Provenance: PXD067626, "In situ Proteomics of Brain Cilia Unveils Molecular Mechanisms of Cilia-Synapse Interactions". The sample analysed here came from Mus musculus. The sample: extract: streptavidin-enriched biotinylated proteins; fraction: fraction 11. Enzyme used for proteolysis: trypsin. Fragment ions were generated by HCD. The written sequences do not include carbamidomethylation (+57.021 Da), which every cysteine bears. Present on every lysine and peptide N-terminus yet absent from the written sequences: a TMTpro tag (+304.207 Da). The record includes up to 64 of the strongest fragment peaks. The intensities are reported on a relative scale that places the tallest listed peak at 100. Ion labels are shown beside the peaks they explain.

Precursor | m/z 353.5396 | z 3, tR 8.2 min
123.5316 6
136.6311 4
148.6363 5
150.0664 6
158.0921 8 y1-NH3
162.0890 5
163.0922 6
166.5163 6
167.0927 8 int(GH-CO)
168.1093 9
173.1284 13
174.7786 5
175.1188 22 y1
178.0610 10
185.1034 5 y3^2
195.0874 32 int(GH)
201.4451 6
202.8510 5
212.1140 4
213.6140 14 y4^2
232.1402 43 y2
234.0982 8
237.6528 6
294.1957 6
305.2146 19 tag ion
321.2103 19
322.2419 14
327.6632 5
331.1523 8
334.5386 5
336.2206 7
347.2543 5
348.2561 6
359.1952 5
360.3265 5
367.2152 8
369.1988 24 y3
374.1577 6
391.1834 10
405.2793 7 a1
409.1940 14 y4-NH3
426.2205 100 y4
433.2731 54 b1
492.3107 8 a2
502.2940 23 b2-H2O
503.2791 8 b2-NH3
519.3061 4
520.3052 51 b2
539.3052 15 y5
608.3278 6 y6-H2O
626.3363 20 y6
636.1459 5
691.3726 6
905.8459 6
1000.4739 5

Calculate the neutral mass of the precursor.
The value is 1057.597 Da, the product of (m/z − 1.00728) and 3.

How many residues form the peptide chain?
Residues: 7.

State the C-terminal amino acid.
R, that is, arginine.

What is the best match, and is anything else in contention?
* QSLGHGR (confident)

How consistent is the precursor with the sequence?
Referenced to the computed m/z of 353.5391, the error is +1.5 ppm.